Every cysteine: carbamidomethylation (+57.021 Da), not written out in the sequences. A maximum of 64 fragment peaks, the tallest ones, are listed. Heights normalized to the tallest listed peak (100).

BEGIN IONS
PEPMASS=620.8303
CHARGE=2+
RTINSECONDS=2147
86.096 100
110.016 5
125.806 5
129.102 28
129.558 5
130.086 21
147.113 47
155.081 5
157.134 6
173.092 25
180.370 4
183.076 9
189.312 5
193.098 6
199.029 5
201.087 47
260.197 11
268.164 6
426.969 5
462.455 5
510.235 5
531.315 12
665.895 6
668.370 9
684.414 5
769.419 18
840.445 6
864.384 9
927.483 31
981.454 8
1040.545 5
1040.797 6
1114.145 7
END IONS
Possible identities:
1) EALSATHGDVIK, almost certain, 99%
Modifications: none
Precursor error: +0.1 ppm
Matched intensity: 80%
Backbone bonds with an ion: 8 of 11
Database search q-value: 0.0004
Residues the ladder does not order: E1-A2, G8-V10
Ion assignments: 147.113 (y1), 260.197 (y2), 531.315 (y5), 668.370 (y6), 769.419 (y7), 840.445 (y8), 927.483 (y9), 201.087 (b2), 981.454 (b10), 129.102 (y1-H2O), 130.086 (y1-NH3), 183.076 (b2-H2O), 864.384 (b9-H2O), 173.092 (a2), 86.096 (Imm-L/I)

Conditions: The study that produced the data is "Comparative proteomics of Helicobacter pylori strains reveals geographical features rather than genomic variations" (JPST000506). Recorded for this sample: organism: Helicobacter pylori. Proteolysis was carried out with trypsin.